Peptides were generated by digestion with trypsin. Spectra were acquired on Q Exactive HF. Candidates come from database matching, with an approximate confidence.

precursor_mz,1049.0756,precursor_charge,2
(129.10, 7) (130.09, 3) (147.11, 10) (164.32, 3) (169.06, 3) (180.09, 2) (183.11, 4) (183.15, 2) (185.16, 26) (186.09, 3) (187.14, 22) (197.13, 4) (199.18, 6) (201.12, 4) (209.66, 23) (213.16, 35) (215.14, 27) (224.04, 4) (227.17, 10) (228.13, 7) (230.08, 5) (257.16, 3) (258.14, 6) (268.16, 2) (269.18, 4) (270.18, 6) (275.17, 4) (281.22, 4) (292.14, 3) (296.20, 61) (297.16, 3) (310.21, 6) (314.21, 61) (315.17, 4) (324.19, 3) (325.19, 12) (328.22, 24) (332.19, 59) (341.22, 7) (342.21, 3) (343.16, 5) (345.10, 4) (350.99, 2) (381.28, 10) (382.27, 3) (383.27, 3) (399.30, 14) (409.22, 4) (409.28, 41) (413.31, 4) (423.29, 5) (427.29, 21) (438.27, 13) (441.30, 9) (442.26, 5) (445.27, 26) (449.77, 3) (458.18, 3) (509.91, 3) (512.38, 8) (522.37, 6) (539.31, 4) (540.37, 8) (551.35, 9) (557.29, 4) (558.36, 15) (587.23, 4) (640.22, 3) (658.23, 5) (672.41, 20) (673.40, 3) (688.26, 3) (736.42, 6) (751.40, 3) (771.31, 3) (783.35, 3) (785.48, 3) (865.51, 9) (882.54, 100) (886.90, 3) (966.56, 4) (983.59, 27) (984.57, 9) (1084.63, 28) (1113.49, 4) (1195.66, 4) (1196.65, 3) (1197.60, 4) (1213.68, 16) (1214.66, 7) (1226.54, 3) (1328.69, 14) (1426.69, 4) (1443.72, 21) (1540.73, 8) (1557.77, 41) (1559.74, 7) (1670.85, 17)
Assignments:
147.11 → y1
275.17 → y2
332.19 → y3
445.27 → y4
558.36 → y5
672.41 → y6
785.48 → y7
882.54 → y8
983.59 → y9
1084.63 → y10
1213.68 → y11
1328.69 → y12
1443.72 → y13
1557.77 → y14
1670.85 → y15
213.16 → b2
314.21 → b3
427.29 → b4
540.37 → b5
129.10 → y1-H2O
130.09 → y1-NH3
257.16 → y2-H2O
258.14 → y2-NH3
315.17 → y3-NH3
865.51 → y8-NH3
966.56 → y9-NH3
1195.66 → y11-H2O
1196.65 → y11-NH3
1426.69 → y13-NH3
1540.73 → y14-NH3
296.20 → b3-H2O
409.28 → b4-H2O
522.37 → b5-H2O
1197.60 → b11-H2O
185.16 → a2
399.30 → a4
512.38 → a5
183.11 → internal VT-H2O
186.09 → internal GQ
187.14 → internal TL-CO
197.13 → internal TL-H2O
199.18 → internal LL-CO
201.12 → internal VT
215.14 → internal TL
227.17 → internal LL
228.13 → internal LN
230.08 → internal ND
310.21 → internal TLL-H2O
325.19 → internal PLN
328.22 → internal TLL
341.22 → internal LLN
343.16 → internal LND
345.10 → internal NDD
438.27 → internal PLNL
442.26 → internal TLLN
551.35 → internal PLNLI
Proposed peptide: LVTLLNDDETTPLNLIGQK
Reliability: 99%
Could also be: n/a
Mods: none; Chemical formula: C92H157N23O32; Precursor error: +0.1 ppm; Cleavages seen: 17 of 18; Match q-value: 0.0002; Measured neutral mass: 2096.137 Da; Stretches of unproven order: L1-V2